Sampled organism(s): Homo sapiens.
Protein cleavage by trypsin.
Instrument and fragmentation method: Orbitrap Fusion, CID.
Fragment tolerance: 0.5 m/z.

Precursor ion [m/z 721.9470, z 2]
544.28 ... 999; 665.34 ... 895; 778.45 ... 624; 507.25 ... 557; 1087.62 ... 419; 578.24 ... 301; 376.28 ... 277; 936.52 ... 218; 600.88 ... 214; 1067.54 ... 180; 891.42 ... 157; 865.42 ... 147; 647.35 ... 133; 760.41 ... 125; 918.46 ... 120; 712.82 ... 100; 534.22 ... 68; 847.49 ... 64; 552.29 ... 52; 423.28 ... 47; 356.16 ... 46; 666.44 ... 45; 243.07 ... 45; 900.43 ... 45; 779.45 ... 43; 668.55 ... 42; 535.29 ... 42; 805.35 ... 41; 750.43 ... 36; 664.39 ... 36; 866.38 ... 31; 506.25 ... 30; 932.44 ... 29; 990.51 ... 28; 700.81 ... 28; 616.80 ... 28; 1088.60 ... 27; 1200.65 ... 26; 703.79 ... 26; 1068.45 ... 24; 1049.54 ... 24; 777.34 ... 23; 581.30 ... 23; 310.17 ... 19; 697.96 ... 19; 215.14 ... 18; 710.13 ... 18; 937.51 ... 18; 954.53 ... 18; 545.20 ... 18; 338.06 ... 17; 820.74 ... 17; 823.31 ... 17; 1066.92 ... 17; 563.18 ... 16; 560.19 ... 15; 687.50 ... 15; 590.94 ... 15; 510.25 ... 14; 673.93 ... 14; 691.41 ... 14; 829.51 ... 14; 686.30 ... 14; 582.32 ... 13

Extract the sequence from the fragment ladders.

The precursor ion (m/z 721.9470, charge 2+) has a neutral mass of 1441.879 Da.

y-ion series, C-terminus onward, starting at 19.018 (water plus a proton):
y1 376.28: +357.26 = K(+229.16)
y2 507.25: +130.97 = M
y3 578.24: +70.99 = A
y5 778.45: +200.21 = a gap, perhaps A + E, or L/I + S, or T + V
y6 891.42: +112.97 = L/I
y7 990.51: +99.09 = V
y8 1087.62: +97.11 = P
y9 1200.65: +113.03 = L/I
Final y -> MH+: 242.24 = a gap, perhaps E + L/I, or N + Q

The b-ion series, read from the N-terminus, with a start of 1.007 (one proton):
b2 243.07: +242.06 = a gap, perhaps E + L/I, or N + Q
b3 356.16: +113.09 = L/I
b5 552.29: +196.13 = a gap, perhaps P + V
b ion 865.42: +313.13 = unidentified residues
b ion 936.52: +71.10 = A
b ion 1067.54: +131.02 = M
From the final b ion to the whole peptide (MH+ minus water): 357.34 = K(+229.16)

So far the sequence reads <gap 242.06>LPVL<gap 200.21>AMK[TMT6plex], with masses in place of the unread parts. L is written for L/I.

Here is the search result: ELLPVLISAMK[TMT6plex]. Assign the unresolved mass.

242.06 Da is EL, whose residues add up to 242.127.
200.21 Da is IS, whose residues add up to 200.116.
Peptide mass: 1441.878 Da (calculated).

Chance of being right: 0.99
Peak assignments: 376.28: y1+, 507.25: y2+, 578.24: y3+, 778.45: y5+, 891.42: y6+, 990.51: y7+, 1087.62: y8+, 544.28: y8++, 1200.65: y9+, 600.88: y9++, 243.07: b2+, 356.16: b3+, 552.29: b5+, 865.42: b8+, 936.52: b9+, 1067.54: b10+, 534.22: b5-H2O+, 847.49: b8-H2O+, 918.46: b9-H2O+, 1049.54: b10-H2O+, 750.43: a7+, 647.35: b6-H2O+ or y4-H2O+, 665.34: y4+ or b6+, 760.41: b7-H2O+ or y5-H2O+, 712.82: precursor-H2O++, 779.45: y5+ isotope, 866.38: b8+ isotope, 937.51: b9+ isotope, 1068.45: b10+ isotope, 1088.60: y8+ isotope